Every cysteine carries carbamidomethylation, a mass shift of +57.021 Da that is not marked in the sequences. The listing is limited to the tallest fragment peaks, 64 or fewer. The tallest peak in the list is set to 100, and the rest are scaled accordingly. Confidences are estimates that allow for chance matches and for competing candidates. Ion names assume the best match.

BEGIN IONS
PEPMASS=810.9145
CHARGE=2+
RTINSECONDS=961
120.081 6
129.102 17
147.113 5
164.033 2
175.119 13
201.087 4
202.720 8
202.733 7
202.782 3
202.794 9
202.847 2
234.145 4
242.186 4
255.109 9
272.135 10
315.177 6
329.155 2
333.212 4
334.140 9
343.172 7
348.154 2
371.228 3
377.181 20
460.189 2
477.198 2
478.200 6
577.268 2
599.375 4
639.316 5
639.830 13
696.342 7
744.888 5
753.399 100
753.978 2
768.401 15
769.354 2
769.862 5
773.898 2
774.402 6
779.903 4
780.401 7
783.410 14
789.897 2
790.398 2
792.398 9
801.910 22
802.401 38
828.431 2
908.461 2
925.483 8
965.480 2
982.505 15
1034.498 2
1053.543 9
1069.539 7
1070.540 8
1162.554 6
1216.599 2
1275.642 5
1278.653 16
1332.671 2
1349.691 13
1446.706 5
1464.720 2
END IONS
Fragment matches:
753.399 y16++
802.401 precursor-NH3++
801.910 precursor-H2O++
1278.653 y14
982.505 y10
639.830 y14++
1349.691 y15
175.119 y1
272.135 b2
255.109 b2-NH3
1053.543 y11
925.483 y9
343.172 b3
696.342 b8
315.177 a3
1162.554 b13
639.316 b7
744.888 y16-NH3++
1446.706 b16
1275.642 b14
908.461 y9-NH3
1034.498 b12
828.431 y8
1332.671 b15
965.480 y10-NH3
329.155 y3-NH3
Suggested sequence: DRAPGAAGPPSGQIGNR
Confidence: very strong, 99%
Molecular formula: C66H109N25O23
Monoisotopic mass: 1619.8128 Da
Error: +1.0 ppm
Matched intensity: 60%
Cleavages seen: 12 of 16
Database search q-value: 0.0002
Protein's organism: Homo sapiens
Order not shown by the fragments: P4-A6, P10-G12

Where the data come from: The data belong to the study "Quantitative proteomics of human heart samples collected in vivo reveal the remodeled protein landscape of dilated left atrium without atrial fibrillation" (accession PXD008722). Sample from Homo sapiens. Sample conditions: material: right atrium biopsy; clinical group: mitral valve regurgitation; fraction: 9. The proteins were cleaved with trypsin. Instrument and fragmentation method: Q Exactive, HCD.